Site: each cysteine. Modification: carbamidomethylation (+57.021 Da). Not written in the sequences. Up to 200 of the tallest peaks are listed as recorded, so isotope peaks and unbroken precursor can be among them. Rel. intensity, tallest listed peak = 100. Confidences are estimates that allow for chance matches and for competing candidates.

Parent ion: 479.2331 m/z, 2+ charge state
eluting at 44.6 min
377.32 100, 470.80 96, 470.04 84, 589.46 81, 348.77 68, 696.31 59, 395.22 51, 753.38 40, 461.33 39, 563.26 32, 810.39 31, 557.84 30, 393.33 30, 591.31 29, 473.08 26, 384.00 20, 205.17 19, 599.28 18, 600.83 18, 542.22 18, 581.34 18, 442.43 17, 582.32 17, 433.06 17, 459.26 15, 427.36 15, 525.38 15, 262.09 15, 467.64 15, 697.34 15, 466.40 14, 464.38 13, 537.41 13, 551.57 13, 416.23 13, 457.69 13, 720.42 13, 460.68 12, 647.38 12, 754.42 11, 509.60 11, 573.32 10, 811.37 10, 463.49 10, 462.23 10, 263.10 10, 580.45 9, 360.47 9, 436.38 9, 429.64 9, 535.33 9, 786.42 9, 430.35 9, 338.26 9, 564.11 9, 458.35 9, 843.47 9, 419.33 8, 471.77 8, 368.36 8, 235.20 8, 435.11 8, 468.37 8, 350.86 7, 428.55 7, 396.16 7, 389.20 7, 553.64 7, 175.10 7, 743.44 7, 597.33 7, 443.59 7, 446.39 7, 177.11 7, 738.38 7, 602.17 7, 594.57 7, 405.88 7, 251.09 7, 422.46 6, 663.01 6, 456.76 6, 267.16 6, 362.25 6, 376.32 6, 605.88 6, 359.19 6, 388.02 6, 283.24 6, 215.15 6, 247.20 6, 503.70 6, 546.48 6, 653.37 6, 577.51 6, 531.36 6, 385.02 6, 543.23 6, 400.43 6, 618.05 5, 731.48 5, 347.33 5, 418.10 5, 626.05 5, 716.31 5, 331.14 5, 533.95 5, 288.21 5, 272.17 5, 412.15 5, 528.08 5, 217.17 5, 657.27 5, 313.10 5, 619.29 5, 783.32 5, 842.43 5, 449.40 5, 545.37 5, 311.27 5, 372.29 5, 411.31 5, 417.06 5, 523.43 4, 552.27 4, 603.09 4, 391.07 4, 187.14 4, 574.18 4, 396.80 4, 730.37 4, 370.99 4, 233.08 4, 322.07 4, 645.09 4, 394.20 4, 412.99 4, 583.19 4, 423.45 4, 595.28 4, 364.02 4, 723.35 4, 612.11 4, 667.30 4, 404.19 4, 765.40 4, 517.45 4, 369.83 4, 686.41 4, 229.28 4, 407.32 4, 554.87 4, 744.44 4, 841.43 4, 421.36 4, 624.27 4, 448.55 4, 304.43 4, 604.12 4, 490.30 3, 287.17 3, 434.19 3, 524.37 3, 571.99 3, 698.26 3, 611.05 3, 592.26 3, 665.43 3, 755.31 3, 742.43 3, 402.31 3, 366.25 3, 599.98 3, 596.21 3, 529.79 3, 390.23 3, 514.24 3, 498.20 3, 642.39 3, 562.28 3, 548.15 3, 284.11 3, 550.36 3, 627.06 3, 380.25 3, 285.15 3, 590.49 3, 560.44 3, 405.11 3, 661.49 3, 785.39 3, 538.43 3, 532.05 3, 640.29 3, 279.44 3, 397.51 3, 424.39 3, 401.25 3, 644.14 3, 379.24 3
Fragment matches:
377.32 → y7^2
470.04 → p-H2O^2
348.77 → y6^2
696.31 → y6
395.22 → y3
753.38 → y7
563.26 → b6
810.39 → y8
205.17 → b2
599.28 → y5
542.22 → y4
262.09 → b3
697.34 → y6 iso1
416.23 → b5
754.42 → y7 iso1
811.37 → y8 iso1
338.26 → y2
564.11 → b6 iso1
396.16 → y3 iso1
175.10 → y1
177.11 → a2
359.19 → b4
543.23 → y4 iso1
783.32 → b8
417.06 → b5 iso1
Proposed peptide: FGGPGFGYR
Certainty: 99%
Chemical formula: C46H60N12O11
Monoisotopic mass: 956.4505 Da
Precursor error: +1.2 ppm
Cleavages seen: 8 of 8
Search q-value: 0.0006
Source protein: Keratin, type II cuticular Hb4 (KRT84, Q9NSB2)
Location: 117-125
Taxon: Homo sapiens
Peptide ends: one end was not made by the enzyme
Order not fixed by the main ion series: none

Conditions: The sample analysed here came from Homo sapiens. Experimental condition: method: Orbitrap Fusion Lumos, trypsin digest, CID. The peptides come from proteins digested with trypsin. For these spectra the fragmentation method was CID. Fragment masses are of low resolution, good to about 0.5 m/z.